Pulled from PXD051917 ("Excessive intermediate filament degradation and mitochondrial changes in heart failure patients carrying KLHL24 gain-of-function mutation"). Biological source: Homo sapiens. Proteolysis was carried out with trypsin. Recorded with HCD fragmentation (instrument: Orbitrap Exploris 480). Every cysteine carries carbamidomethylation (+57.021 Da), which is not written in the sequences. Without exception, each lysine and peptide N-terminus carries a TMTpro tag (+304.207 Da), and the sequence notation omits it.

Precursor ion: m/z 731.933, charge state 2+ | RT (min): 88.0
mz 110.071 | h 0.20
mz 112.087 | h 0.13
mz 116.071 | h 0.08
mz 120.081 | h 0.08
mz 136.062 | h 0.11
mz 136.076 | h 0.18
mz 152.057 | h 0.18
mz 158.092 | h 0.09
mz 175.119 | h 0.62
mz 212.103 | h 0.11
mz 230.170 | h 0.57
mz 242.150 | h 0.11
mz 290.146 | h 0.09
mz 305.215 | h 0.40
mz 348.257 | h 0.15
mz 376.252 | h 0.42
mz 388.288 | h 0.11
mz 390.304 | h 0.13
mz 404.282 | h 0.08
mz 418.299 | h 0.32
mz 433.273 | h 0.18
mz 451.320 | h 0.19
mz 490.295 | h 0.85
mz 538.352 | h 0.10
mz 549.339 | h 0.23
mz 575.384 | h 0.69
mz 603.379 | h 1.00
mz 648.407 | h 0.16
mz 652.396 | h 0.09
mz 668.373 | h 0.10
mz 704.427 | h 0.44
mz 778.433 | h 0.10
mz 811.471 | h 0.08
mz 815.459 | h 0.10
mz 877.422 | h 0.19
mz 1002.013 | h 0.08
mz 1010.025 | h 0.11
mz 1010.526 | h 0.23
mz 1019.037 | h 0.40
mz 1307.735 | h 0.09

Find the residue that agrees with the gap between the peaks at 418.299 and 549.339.
Difference 131.040, in line with methionine (M) (residue mass 131.040).

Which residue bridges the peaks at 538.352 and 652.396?
Delta = 114.044; match: asparagine (N) (residue mass 114.043).

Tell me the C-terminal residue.
K, lysine.

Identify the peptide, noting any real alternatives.
LMVYNSK (confident, 99%)

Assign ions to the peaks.
451.320 y1+, 538.352 y2+, 652.396 y3+, 815.459 y4+, 418.299 b1+, 549.339 b2+, 648.407 b3+, 811.471 b4+, 390.304 a1+, 136.076 imm Y, 305.215 cleaved tag

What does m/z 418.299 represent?
m/z 418.299 is assigned as b1+, that is, the first residue (L), charge 1+.

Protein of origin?
Golgi reassembly-stacking protein 1 (GORASP1, Q9BQQ3), residues 163 to 169.

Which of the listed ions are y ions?
y1, y2, y3 and y4.